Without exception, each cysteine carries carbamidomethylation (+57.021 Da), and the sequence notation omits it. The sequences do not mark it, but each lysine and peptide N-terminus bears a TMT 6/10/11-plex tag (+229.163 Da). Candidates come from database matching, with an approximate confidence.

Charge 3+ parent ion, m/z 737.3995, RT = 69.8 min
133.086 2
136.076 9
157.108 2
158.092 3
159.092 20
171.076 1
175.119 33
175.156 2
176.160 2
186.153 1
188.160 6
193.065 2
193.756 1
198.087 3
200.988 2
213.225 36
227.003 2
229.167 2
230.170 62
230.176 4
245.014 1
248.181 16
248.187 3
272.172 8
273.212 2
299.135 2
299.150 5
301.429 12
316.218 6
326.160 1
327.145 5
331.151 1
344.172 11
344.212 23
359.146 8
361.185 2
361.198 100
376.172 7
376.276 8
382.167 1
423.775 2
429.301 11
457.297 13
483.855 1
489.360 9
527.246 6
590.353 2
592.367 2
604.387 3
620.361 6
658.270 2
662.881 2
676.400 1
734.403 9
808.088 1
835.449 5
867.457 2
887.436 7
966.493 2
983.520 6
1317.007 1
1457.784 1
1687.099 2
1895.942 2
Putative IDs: {"NLYNTMKPSNLDWR": 0.99}
PTMs: only the fixed ones
Molecular formula: C93[13C]8H158N24[15N]2O27S
Monoisotopic mass: 2209.1720 Da
Precursor error: +2.1 ppm
Backbone bonds with an ion: 9 of 13
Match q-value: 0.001
Source protein: Isoform 2 of Protein shisa-7 (Shisa7, Q8C3Q5-2)
Position in protein: 268-281
Organism: Mus musculus
Precursor neutral mass: 2209.177 Da
Peak labels:
imm(Y) 136.076
y1-H2O 157.108
y1-NH3 158.092
imm(W) 159.092
y1 175.119
whole tag 230.170
PSN internal 299.135
a1 316.218
y2-NH3 344.172
b1 344.212
y2 361.198
a2 429.301
b2 457.297
PSNLD internal 527.246
TMK internal 590.353
a3 592.367
b3 620.361
b4 734.403
b5 835.449
y7 887.436
b6 966.493

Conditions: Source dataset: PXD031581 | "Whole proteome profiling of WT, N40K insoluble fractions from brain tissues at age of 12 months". In terms of species, the sample is from Mus musculus. Sample conditions: run type: fraction series; material: hippocampus; time: 12 months of age; extract: RIPA-insoluble fraction (8 M urea, 2% SDS); tmt mix: wild type and N40K transgenic; fraction: 30. Protease for the digest: trypsin. Fragment spectra were generated by HCD and measured on Q Exactive HF.